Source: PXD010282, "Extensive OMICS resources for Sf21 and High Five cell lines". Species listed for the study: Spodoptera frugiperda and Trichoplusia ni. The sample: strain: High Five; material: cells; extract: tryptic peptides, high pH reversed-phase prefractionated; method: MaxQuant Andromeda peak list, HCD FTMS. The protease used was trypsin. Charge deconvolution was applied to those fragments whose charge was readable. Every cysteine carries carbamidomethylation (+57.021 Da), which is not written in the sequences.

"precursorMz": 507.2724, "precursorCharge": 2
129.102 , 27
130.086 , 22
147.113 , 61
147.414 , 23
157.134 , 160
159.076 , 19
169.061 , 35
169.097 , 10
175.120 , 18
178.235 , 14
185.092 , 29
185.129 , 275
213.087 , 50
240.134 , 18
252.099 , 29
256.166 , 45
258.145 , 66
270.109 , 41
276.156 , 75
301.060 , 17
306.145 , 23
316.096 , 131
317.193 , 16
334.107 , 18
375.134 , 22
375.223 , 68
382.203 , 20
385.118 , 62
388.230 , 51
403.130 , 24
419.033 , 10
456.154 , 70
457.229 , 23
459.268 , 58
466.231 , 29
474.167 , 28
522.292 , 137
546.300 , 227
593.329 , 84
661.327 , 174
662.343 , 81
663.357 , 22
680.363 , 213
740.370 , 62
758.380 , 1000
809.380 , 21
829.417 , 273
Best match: ALAPDSAAAAR
ID confidence: very high, 99%
Molecular formula: C42H72N14O15; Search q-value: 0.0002; Protein: E3 ubiquitin-protein ligase (LOC113498820, A0A7E5W2M6); Residues: 1734-1744; Species: Trichoplusia ni; Order not fixed by the main ion series: A1-L2
Peak labels: y8+ 758.380, b2+ 185.129, y9+ 829.417, y6+ 546.300, y7+ 661.327, a2+ 157.134, y8-H2O+ 740.370, y5+ 459.268, y4+ 388.230, int(PD) 213.087, b3+ 256.166, int(PD-CO) 185.092, int(SA) 159.076, y1+ 175.120, y3+ 317.193, int(AP) 169.097